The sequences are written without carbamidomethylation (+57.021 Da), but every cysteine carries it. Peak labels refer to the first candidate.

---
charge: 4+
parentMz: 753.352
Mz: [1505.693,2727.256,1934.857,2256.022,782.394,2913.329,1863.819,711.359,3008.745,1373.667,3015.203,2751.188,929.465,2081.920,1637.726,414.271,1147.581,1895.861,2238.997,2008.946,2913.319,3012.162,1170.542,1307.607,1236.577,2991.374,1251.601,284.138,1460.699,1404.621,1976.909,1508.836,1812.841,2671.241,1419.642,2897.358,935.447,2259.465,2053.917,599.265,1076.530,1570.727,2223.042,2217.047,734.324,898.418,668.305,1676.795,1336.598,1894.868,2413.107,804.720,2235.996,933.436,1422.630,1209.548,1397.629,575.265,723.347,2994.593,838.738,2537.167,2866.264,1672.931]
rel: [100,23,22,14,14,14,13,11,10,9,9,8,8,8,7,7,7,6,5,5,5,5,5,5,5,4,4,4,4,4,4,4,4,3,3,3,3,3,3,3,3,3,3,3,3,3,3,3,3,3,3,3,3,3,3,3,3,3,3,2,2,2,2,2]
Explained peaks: 414.27 y4, 711.36 y6 +HC, 782.39 y7 +A, 929.47 y8 +F, 1076.53 y9 +F, 1147.58 y10 +A, 1373.67 y12 +PE, 1460.70 y13 +S, 1812.84 y16 +HSQ, 2217.05 y20, 2727.26 y25, 2913.33 y26 +W, 284.14 b2 +PW, 668.31 b12++, 1422.63 b13 +S, 1637.73 b15 +QS, 1863.82 b17 +PE, 1934.86 b18 +A, 2081.92 b19 +F, 2751.19 b25, 1570.73 y14-H2O, 898.42 y16-NH3++, 1404.62 b13-H2O, 2053.92 a19, 1505.69 p++
First choice: PWGCVGHGALYHSQSPEAFFAHCPGIK
Confidence: 99%
Chemical formula: C137H192N38O36S2
Monoisotopic mass: 3009.3803 Da
Intensity explained: 65%
Bonds covered: 15 of 26
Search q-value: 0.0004
Protein: 2-oxoisovalerate dehydrogenase subunit beta, mitochondrial (Bckdhb, Q6P3A8)
Organism: Mus musculus
Observed mass: 3009.379 Da

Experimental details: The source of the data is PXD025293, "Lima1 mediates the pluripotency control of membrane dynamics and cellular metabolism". Species sampled: Mus musculus. Recorded for this sample: treatment: proximity-dependent biotinylation of Lima1 interactors; extract: anti-biotin antibody enrichment of biotinylated peptides. The protein sample was treated with trypsin for digestion. Note that the instrument was timsTOF Pro. The software merged each recognised isotope cluster into one peak at charge 1.